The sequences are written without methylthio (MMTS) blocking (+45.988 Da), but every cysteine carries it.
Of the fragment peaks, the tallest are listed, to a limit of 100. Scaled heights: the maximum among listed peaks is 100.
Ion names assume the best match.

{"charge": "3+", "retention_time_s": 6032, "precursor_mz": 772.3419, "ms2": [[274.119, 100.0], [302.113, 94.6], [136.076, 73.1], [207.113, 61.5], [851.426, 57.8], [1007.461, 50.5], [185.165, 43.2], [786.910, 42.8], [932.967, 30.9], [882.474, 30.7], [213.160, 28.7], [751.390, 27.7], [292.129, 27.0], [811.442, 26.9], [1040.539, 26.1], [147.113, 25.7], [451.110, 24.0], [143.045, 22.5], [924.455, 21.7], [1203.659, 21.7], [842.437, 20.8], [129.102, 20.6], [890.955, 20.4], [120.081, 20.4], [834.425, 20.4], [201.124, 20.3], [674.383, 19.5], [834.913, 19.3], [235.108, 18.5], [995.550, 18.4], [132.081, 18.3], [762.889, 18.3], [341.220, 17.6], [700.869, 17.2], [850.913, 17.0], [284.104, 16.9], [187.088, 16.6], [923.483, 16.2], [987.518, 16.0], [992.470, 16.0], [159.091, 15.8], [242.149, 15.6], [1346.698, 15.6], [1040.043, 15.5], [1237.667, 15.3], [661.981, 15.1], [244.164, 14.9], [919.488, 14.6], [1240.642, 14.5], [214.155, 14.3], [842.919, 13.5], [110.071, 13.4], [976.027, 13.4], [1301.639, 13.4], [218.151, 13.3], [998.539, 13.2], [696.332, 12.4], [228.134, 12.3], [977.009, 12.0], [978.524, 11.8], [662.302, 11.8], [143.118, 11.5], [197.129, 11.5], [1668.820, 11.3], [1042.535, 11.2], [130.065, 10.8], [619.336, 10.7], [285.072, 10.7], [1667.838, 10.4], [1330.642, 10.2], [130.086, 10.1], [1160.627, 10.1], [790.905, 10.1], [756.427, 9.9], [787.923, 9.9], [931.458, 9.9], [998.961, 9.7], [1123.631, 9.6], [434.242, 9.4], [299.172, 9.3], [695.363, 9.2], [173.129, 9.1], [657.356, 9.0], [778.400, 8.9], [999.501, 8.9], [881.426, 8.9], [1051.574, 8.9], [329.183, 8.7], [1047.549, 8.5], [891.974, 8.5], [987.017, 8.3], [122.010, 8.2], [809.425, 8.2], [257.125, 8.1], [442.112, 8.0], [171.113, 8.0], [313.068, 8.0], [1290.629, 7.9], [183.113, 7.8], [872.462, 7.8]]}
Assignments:
147.113 y1 +K
218.151 y2 +A
674.383 y6
811.442 y7 +H
882.474 y8 +A
1123.631 y10 +QL
1237.667 y11 +N
619.336 y11^2
700.869 y12^2 +Y
751.390 y13^2 +T
786.910 y14^2 +A
851.426 y15^2 +E
932.967 y16^2 +Y
1007.461 y17^2 +C
302.113 b2 +DW
451.110 b3 +C
129.102 y1-H2O
130.086 y1-NH3
201.124 y2-NH3
329.183 y3-NH3
657.356 y6-NH3
778.400 y14-NH3^2
842.919 y15-NH3^2
924.455 y16-NH3^2
284.104 b2-H2O
274.119 a2
214.155 int(QL-CO)
242.149 int(QL)
257.125 int(QQ)
285.072 int(CY-CO)
313.068 int(CY)
442.112 int(CYE)
110.071 immonium H
136.076 immonium Y
159.091 immonium W
Plausible peptides:
#1 DWCYEATYNQLAHSIQQAK, very likely, 90%
Modified residues: only the fixed ones | Chemical formula: C101H147N27O32S2 | Monoisotopic mass: 2314.0147 Da | Mass error: -4.7 ppm | Intensity explained: 48% | Protein: Mitochondrial import inner membrane translocase subunit TIM44 (Timm44, O35094) | Location: 342-360 | Measured neutral mass: 2314.004 Da | Residues the ladder does not order: D1-W2, Q10-L11, S14-Q17

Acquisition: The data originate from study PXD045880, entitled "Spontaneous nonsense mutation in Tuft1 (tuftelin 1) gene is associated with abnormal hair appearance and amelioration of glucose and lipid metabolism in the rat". Species: Rattus norvegicus. Sample conditions: strain: BXH6 recombinant inbred; material: liver; genotype: wild type. Proteins were subjected to digestion with trypsin. The spectra come from Orbitrap Exploris 480, and fragmentation was by HCD.